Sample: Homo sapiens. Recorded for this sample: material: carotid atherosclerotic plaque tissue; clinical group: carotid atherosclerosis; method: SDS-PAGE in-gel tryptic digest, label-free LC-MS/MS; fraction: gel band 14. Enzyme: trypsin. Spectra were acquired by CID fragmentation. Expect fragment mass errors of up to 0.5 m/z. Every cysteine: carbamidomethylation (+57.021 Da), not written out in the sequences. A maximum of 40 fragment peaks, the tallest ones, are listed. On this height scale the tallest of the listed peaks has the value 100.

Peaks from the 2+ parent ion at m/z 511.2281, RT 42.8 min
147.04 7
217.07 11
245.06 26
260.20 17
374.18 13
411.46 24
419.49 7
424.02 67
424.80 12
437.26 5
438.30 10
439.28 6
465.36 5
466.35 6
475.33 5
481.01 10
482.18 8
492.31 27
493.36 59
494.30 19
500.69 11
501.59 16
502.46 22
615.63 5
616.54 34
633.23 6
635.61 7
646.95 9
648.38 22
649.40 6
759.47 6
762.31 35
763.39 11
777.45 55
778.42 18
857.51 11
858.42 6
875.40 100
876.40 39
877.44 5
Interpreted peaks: 875.40 = b7; 777.45 = y6; 876.40 = b7 iso1; 762.31 = b6; 245.06 = b2; 502.46 = precursor-H2O++; 648.38 = y5; 778.42 = y6 iso1; 260.20 = y2; 374.18 = b3; 217.07 = a2; 763.39 = b6 iso1; 857.51 = b7-H2O; 438.30 = b7++; 147.04 = y1; 649.40 = y5 iso1; 633.23 = b5; 759.47 = y6-H2O
Peptide call: DEEKMELQ, probability 50%; or DEEKMEIQ, probability 50%
Leucine and isoleucine cannot be told apart here.
Precursor neutral mass: 1020.442 Da